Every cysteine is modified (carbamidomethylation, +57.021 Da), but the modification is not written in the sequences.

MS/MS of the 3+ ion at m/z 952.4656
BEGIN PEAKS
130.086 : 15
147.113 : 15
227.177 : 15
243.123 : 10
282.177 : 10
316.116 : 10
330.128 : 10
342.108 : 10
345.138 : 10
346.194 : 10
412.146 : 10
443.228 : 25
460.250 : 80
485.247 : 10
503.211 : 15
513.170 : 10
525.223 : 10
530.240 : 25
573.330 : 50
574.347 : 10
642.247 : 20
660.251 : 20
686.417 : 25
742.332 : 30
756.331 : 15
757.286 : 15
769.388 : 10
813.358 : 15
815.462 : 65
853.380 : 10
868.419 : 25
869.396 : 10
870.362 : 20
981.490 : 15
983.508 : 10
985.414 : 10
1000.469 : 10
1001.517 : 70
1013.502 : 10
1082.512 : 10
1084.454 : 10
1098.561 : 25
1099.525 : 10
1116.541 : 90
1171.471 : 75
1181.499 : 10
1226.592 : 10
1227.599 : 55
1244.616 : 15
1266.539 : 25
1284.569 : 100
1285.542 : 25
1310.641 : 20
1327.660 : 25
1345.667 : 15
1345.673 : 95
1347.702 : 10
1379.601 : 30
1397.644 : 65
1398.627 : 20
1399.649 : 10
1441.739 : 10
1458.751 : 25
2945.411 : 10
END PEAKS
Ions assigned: 147.113 [y1 +K] | 460.250 [y4 +NQA] | 573.330 [y5 +I] | 686.417 [y6 +I] | 815.462 [y7 +E] | 1001.517 [y9 +GE] | 1116.541 [y10 +D] | 1244.616 [y11 +Q] | 1345.667 [y12 +T] | 1458.751 [y13 +I] | 530.240 [b5] | 742.332 [b7 +PD] | 813.358 [b8 +A] | 985.414 [b10 +GD] | 1171.471 [b12 +AD] | 1284.569 [b13 +I] | 1397.644 [b14 +L] | 130.086 [y1-NH3] | 443.228 [y4-NH3] | 983.508 [y9-H2O] | 1098.561 [y10-H2O] | 1099.525 [y10-NH3] | 1226.592 [y11-H2O] | 1227.599 [y11-NH3] | 1327.660 [y12-H2O] | 1441.739 [y13-NH3] | 1013.502 [y19-NH3²⁺] | 282.177 [b3-H2O] | 1266.539 [b13-H2O] | 316.116 [int. GEE] | 330.128 [int. VDD] | 345.138 [int. TQD]
Suggested sequence: LSVDDPDAGDADILITQDGEEIINQAK, 99%
Mass error: +1.0 ppm
Explained intensity: 66%
Bond coverage: 16 of 26
Neutral mass: 2854.375 Da
Residues the ladder does not order: L1-D5, P6-D7, G9-D10, A11-D12, G19-E20, N24-A26

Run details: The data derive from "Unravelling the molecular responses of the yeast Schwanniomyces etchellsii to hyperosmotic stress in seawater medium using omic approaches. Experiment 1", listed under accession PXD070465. Cleavage enzyme: trypsin. MS instrument: TripleTOF 6600+.